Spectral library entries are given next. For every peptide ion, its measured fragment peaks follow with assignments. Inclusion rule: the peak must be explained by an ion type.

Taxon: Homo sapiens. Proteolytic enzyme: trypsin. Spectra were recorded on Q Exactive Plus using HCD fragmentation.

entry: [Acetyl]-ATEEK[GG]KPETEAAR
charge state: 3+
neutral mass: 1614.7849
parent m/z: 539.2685
       M/Z        int      label
--------------------------------
   158.093        707    y_1-NH3
   175.119       1109        y_1
   197.092       1226    b_2-H2O
   199.109        623  int PE-CO
   203.103       2542  int TE-CO
   213.087        707 int TE-H2O
   215.103       1162        b_2
   227.104        644     int PE
   231.098       2045     int TE
   317.193        857        y_3
   326.136       1160    b_3-H2O
   371.241        837 int K[GG]K
   387.193       1488    y_7(2+)
   446.237       1177        y_4
   451.242       1079    y_8(2+)
   501.233        573 int EEK[GG]
   501.586       1018   y_12(3+)
   533.267        948 parent-H2O(3+)
   547.283       2168        y_5
   572.306       2483    y_9(2+)
   627.834       1908 y_10-H2O(2+)
   628.327       1653 y_10-NH3(2+)
   636.828       1930   y_10(2+)
   637.335       1937 y_10(2+) 13C
   676.328        963        y_6
   692.347       1482 y_11-H2O(2+)
   701.356       1897   y_11(2+)
   751.876        980   y_12(2+)
   752.382       1412 y_12(2+) 13C
   773.380      10000        y_7
   901.484       1978        y_8
Reliability: 0.95

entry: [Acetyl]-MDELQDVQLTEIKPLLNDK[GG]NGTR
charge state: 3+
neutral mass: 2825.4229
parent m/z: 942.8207
       M/Z        int      label
--------------------------------
   215.140        783     int LT
   217.082        817  int DE-CO
   231.098        545     int TE
   242.151        701     int LQ
   242.185        469     int IK
   244.092        408     int QD
   245.077       8242     int DE
   289.085       4744        b_2
   343.163       1105    int QDV
   357.179        893    int LQD
   358.164        654    int DEL
   390.133        723        a_3
   418.128       6748        b_3
   456.243        443   int LQDV
   531.213       1920        b_4
   621.334        936   y_10(2+)
   685.388       1382   y_11(2+)
   689.369       1527        y_5
   741.922        477   y_12(2+)
   774.297        864        b_6
   806.444        703   y_13(2+)
   856.966       1735   y_14(2+)
   913.522       1627   y_15(2+)
   918.444       1077        y_7
   968.525        647 y_16-H2O(2+)
   969.037       1553 y_16-NH3(2+)
   977.534       1887   y_16(2+)
  1027.073       1818   y_17(2+)
  1031.520       1002        y_8
  1084.596       3064   y_18(2+)
  1140.113       2242 y_19-NH3(2+)
  1148.619       2223   y_19(2+)
  1205.152       1444   y_20(2+)
  1223.658        493   y_10-H2O
  1224.636        566   y_10-NH3
  1241.663      10000       y_10
  1327.202        967   y_22(2+)
  1369.753       1964       y_11
  1482.852       1061       y_12
  1611.871        717       y_13
  1712.915        962       y_14
Reliability: 0.99

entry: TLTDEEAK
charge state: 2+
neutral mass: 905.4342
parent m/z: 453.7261
       M/Z        int      label
--------------------------------
   102.055        414      Imm-E
   129.102        766    y_1-H2O
   130.086        296    y_1-NH3
   147.113        395        y_1
   187.144      10000        a_2
   200.139        211    y_2-H2O
   215.139       1366        b_2
   217.083        320     int TD
   218.150       1399        y_2
   259.093        226     int EE
   329.183        300    y_3-H2O
   330.129        209    int EEA
   346.124        390    int TDE
   347.193        430        y_3
   374.121        235    int DEE
   394.193        214 y_7-H2O(2+)
   445.213        258 parent-NH3(2+)
   458.226        202    y_4-H2O
   475.169        493   int TDEE
   476.238        844        y_4
   591.262        767        y_5
   692.310       4402        y_6
   788.374        190    y_7-NH3
Reliability: 0.99

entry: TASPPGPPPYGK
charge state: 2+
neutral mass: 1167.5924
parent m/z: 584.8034
       M/Z        int      label
--------------------------------
   129.102       3271    y_1-H2O
   130.087       1781    y_1-NH3
   145.097       3947        a_2
   147.113       3890        y_1
   155.082       1340    b_2-H2O
   173.092       4769        b_2
   204.134       3105        y_2
   406.718       3908    y_8(2+)
   455.246      10000    y_9(2+)
   561.302       2409        y_5
   658.359       3465        y_6
   715.378       3935        y_7
   812.431       8447        y_8
   909.492       2985        y_9
Reliability: 0.99

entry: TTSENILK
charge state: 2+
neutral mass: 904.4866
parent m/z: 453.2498
       M/Z        int      label
--------------------------------
   102.055       1405      Imm-E
   129.103       3132    y_1-H2O
   130.086      10000    y_1-NH3
   147.113       3840        y_1
   175.106       7119        a_2
   185.092       1787    b_2-H2O
   203.103       4939        b_2
   260.197       2462        y_2
   331.127       3901    int SEN
   444.210       2214   int SENI
   487.327       1472        y_4
   616.368       1317        y_5
   703.400       9404        y_6
   804.444       2443        y_7
Reliability: 0.99

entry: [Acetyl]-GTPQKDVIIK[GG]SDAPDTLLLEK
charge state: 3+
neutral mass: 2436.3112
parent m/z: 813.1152
       M/Z        int      label
--------------------------------
   276.156       1703        y_2
   389.240       2319        y_3
   464.773       1456    y_8(2+)
   502.326       1576        y_4
   516.242       2208 int K[GG]SDA
   568.314       1631  int PQKDV
   669.320       3232        b_6
   681.396       4531 int PQKDVI
   716.461       1631        y_6
   722.389       1746   y_12(2+)
   740.400       1179        a_7
   750.375       1246    b_7-H2O
   768.390       6938        b_7
   853.474       1346        a_8
   863.460       2603    b_8-H2O
   881.474       5674        b_8
   928.538      10000        y_8
   976.551       1974    b_9-H2O
   994.557       3286        b_9
   999.572       4578        y_9
  1114.598       3979       y_10
  1201.635       9751       y_11
  1443.769       2335       y_12
Reliability: 0.95